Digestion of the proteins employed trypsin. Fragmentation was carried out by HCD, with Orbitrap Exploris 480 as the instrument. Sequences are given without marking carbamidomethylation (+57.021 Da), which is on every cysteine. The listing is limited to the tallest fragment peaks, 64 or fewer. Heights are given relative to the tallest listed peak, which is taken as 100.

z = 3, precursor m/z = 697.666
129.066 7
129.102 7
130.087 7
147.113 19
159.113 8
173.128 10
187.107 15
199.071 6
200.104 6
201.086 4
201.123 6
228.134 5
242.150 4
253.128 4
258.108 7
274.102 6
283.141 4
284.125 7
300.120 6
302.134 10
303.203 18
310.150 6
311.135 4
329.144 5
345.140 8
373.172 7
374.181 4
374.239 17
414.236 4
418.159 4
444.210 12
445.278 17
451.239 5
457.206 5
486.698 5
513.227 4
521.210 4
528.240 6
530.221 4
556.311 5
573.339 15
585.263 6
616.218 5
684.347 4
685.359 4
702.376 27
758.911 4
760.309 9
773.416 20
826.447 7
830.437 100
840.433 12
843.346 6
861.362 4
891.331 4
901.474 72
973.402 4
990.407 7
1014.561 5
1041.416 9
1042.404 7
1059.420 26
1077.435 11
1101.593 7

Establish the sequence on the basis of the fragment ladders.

Precursor neutral mass is 2089.976 Da (m/z 697.666, charge state 3+).

The y series goes from the C-terminus, and its starting value is water plus a proton (19.018):
y1 147.113: +128.095 = K
y ion 303.203: +156.090 = a gap consistent with R, or G + V
y ion 374.239: +71.036 = A
y ion 445.278: +71.039 = A
y ion 573.339: +128.061 = Q
y ion 702.376: +129.037 = E
y ion 773.416: +71.040 = A
y ion 830.437: +57.021 = G
y ion 901.474: +71.037 = A
y ion 1014.561: +113.087 = L/I
y ion 1101.593: +87.032 = S
Remaining mass between the last y ion and MH+: 989.39 = residues left unassigned

b series, read from the N-terminus, beginning at a proton (1.007):
b2 187.107: +186.100 = a gap consistent with S + V
b3 302.134: +115.027 = D
b4 373.172: +71.038 = A
b5 444.210: +71.038 = A
b ion 760.309: +316.099 = residues left unassigned
b ion 861.362: +101.053 = T
b ion 990.407: +129.045 = E
b ion 1077.435: +87.028 = S

Putting the steps together: <gap 186.100>DAA<gap 316.099>TESLAGAEQAA<gap 156.090>K. This is not a full sequence. Leu and Ile weigh the same, so both are written L.

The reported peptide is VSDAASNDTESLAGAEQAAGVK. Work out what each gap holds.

- VS: calculated 186.100, observed 186.100
- SND: calculated 316.102, observed 316.099
- GV: calculated 156.090, observed 156.090
Peptide mass: 2089.976 Da (calculated).

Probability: 99%
Ions assigned: 129.066 (int. AG) | 129.102 (y1-H2O) | 130.087 (y1-NH3) | 147.113 (y1) | 159.113 (a2) | 173.128 (int. SL-CO) | 187.107 (b2) | 200.104 (int. QA) | 201.086 (int. AE) | 201.123 (int. SL) | 228.134 (int. AGV) | 242.150 (int. LAG) | 258.108 (int. EQ) | 274.102 (int. SDA) | 284.125 (b3-H2O) | 302.134 (b3) | 303.203 (y3) | 311.135 (int. AEQ-H2O) | 329.144 (int. AEQ) | 345.140 (int. SDAA) | 373.172 (b4) | 374.239 (y4) | 418.159 (int. SNDT) | 444.210 (b5) | 445.278 (y5) | 451.239 (y10++) | 513.227 (b6-H2O) | 556.311 (y6-NH3) | 573.339 (y6) | 685.359 (y7-NH3) | 702.376 (y7) | 760.309 (b8) | 773.416 (y8) | 830.437 (y9) | 843.346 (b9-H2O) | 861.362 (b9) | 901.474 (y10) | 990.407 (b10) | 1014.561 (y11) | 1059.420 (b11-H2O) | 1077.435 (b11) | 1101.593 (y12)